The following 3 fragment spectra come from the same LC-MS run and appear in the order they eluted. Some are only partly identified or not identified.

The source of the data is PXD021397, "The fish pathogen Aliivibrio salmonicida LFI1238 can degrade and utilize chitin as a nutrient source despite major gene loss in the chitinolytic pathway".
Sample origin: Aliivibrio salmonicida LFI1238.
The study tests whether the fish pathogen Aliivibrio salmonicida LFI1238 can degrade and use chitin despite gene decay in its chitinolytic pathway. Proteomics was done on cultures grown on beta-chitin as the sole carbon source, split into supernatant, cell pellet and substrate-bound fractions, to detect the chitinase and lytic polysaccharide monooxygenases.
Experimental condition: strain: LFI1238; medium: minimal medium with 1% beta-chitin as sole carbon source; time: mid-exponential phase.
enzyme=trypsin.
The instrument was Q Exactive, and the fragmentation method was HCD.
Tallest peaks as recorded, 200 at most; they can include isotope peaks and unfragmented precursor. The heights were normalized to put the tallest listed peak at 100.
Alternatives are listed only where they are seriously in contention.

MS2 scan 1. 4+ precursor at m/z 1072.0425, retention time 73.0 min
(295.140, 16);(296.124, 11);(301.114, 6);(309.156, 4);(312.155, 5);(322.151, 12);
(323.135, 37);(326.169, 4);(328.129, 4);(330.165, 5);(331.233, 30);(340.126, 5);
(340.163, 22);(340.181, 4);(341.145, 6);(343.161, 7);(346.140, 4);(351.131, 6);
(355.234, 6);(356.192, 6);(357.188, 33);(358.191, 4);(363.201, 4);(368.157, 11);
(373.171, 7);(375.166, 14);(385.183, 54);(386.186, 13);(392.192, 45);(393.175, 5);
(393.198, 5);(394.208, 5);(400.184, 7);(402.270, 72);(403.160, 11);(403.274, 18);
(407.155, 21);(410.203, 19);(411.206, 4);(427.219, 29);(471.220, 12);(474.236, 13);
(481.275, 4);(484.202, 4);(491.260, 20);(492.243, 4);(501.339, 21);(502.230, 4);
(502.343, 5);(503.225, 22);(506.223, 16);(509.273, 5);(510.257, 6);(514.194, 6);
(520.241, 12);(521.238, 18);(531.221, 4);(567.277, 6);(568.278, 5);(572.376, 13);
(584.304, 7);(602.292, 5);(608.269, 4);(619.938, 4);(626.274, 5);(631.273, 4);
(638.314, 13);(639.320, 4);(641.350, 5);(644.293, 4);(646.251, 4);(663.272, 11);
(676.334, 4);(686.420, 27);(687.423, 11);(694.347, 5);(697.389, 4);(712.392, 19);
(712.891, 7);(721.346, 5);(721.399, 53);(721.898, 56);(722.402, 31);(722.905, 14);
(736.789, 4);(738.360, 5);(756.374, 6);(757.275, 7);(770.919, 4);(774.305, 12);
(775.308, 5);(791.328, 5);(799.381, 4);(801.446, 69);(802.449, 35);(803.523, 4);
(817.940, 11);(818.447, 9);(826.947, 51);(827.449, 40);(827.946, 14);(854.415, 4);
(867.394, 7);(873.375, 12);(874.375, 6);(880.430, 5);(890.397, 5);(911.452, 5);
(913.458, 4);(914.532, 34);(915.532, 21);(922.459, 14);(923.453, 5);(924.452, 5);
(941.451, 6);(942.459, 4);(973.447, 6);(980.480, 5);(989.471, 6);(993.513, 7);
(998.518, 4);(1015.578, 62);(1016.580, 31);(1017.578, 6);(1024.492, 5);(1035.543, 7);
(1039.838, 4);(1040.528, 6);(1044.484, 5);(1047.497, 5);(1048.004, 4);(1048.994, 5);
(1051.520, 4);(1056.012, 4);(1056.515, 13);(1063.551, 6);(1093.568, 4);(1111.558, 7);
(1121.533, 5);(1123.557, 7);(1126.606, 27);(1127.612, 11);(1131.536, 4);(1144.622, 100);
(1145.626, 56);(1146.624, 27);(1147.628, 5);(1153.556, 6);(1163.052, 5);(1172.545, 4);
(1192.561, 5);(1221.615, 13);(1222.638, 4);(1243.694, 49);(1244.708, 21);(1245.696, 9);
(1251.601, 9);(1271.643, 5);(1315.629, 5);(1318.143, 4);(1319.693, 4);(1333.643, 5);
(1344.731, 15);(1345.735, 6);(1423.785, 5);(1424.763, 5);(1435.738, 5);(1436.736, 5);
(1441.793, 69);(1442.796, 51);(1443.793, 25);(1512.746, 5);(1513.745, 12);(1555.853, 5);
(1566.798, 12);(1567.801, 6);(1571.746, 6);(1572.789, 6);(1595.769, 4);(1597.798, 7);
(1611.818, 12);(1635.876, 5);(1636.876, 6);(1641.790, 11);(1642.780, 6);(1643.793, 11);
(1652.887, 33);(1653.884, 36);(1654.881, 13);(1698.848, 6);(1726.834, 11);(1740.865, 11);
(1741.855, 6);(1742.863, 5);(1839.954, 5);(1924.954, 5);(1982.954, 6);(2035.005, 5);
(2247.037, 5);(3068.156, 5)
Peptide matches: no confident match

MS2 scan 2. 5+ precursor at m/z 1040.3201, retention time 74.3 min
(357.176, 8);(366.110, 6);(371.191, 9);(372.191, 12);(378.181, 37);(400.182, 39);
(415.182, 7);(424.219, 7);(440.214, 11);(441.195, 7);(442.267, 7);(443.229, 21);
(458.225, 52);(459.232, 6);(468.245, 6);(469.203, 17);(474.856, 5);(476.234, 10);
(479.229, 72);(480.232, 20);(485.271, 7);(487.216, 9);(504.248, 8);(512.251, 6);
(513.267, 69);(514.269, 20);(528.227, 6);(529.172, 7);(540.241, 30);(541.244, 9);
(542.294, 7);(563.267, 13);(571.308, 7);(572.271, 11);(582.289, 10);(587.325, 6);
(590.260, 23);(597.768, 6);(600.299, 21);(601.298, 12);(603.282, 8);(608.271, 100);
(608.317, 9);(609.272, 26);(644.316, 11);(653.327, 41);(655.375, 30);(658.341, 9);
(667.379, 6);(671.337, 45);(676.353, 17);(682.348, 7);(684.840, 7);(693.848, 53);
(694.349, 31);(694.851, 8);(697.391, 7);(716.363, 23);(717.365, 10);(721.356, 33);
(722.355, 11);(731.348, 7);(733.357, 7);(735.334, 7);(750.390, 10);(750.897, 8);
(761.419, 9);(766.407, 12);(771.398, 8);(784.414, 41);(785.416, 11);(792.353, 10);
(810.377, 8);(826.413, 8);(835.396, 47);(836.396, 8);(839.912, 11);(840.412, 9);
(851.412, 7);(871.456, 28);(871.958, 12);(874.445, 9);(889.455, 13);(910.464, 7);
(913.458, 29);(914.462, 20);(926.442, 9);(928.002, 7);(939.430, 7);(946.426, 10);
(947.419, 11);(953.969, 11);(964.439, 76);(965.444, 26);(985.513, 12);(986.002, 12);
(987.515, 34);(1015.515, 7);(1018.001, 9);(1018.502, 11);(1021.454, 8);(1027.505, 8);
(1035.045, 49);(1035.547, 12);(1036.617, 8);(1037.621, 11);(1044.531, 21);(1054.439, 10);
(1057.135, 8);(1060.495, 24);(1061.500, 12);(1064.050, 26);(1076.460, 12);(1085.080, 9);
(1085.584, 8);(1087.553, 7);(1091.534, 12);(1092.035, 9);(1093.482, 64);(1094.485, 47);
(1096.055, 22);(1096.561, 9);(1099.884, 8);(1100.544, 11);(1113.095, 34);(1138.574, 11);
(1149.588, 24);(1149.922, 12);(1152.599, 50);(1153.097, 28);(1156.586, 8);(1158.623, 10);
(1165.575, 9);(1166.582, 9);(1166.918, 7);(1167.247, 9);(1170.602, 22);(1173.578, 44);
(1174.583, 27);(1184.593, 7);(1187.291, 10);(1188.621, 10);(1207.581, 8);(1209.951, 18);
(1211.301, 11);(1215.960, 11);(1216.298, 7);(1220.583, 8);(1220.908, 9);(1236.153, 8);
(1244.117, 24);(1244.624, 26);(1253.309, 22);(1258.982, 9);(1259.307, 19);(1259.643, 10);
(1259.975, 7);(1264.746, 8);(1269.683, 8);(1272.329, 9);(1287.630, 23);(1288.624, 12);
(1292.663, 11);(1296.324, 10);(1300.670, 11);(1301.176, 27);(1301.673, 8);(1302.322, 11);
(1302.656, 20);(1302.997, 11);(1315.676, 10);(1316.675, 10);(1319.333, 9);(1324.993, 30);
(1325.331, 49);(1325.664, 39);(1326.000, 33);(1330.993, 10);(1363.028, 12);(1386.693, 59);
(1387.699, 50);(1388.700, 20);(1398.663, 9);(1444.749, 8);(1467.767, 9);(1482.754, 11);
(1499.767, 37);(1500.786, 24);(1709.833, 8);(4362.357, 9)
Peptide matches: none found

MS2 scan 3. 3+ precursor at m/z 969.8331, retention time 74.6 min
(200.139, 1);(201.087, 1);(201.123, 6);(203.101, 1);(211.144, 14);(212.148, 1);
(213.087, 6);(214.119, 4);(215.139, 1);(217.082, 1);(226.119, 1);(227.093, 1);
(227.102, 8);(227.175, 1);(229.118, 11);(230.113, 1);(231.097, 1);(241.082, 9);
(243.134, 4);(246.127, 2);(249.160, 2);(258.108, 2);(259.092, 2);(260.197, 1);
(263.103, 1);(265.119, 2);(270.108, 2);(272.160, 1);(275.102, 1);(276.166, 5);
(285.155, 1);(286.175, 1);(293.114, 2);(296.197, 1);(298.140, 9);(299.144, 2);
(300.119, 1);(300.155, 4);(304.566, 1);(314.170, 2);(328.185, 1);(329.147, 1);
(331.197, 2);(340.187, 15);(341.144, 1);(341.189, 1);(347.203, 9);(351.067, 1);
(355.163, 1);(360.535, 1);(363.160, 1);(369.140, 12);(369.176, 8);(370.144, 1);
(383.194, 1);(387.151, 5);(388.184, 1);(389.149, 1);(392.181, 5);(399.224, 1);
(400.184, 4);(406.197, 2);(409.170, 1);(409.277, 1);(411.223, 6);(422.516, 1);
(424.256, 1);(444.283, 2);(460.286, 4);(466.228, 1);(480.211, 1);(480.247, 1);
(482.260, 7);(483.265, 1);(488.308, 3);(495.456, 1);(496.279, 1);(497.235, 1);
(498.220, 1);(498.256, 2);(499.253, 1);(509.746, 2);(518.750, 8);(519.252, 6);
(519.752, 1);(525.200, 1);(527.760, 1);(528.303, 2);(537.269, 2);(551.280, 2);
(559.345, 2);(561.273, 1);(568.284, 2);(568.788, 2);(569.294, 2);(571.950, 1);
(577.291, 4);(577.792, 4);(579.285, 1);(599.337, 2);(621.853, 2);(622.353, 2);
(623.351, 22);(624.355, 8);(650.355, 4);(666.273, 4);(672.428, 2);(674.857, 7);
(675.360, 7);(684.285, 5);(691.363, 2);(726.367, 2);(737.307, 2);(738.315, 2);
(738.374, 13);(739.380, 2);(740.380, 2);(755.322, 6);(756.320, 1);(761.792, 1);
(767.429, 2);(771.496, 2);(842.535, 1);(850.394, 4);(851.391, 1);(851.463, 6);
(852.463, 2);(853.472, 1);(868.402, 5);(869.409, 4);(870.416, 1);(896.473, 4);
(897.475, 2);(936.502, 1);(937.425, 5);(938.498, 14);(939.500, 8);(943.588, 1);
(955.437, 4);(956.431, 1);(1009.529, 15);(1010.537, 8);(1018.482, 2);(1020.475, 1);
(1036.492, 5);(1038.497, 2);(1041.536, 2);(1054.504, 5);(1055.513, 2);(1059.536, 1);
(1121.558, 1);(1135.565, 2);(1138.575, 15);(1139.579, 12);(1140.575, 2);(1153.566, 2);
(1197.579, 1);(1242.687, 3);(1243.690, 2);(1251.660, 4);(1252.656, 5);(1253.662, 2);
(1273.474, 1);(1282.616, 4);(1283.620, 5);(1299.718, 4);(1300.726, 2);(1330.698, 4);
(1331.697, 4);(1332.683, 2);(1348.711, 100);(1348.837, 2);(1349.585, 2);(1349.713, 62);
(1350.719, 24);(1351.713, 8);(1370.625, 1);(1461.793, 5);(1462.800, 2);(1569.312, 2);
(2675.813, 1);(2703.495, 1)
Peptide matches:
1) EEQPEAALSVVEYIPLEASIDYLATR at M+1 - probable, 90%
Chemical formula: C130H204N30O45
Interpreted peaks:
internal EA 201.09
internal LS 201.12
internal IP 211.14
internal IP M+1 212.15
internal LE-CO 215.14
internal QP 226.12
internal PE 227.10
internal VE 229.12
internal EQ-CO 230.11
a2 231.10
b2-H2O 241.08
internal LE 243.13
internal EQ 258.11
b2 259.09
internal EY-CO 265.12
internal ALS 272.16
internal EY-H2O 275.10
y2 276.17
internal SVV 286.18
internal EY 293.11
internal PEA 298.14
internal PEA M+1 299.14
internal LEA 314.17
internal VVE 328.19
internal PLE 340.19
internal PLE M+1 341.19
y3 347.20
internal EQP 355.16
b3-H2O 369.14
internal PEAA 369.18
b3-H2O M+1 370.14
b3 387.15
internal EYI-H2O 388.18
internal VEY 392.18
internal EYI 406.20
internal PLEA 411.22
y4 460.29
internal PEAAL 482.26
internal PEAAL M+1 483.27
internal PLEAS 498.26
y10-NH3++ 561.27
internal PEAALS 569.29
y5 623.35
y5 M+1 624.36
b6-H2O 666.27
y12++ 674.86
y12++ M+1 675.36
b6 684.29
b7-H2O 737.31
b7-H2O M+1 738.32
y6 738.37
y6 M+1 739.38
y6 M+2 740.38
b7 755.32
b7 M+1 756.32
b8-H2O 850.39
b8-H2O M+1 851.39
y7 851.46
y7 M+1 852.46
y7 M+2 853.47
b8 868.40
b8 M+1 869.41
b8 M+2 870.42
b9-H2O 937.43
y8 938.50
y8 M+1 939.50
b9 955.44
y9 1009.53
y9 M+1 1010.54
b10-H2O 1036.49
b10 1054.50
b10 M+1 1055.51
y10-NH3 1121.56
b11-H2O 1135.57
y10 1138.58
y10 M+1 1139.58
y10 M+2 1140.58
b11 1153.57
y11 1251.66
y11 M+1 1252.66
y11 M+2 1253.66
b12 1282.62
b12 M+1 1283.62
y12-H2O 1330.70
y12-H2O M+1 1331.70
y12 1348.71
y12 M+1 1349.71
y12 M+2 1350.72
y12 M+3 1351.71
y13 1461.79
y13 M+1 1462.80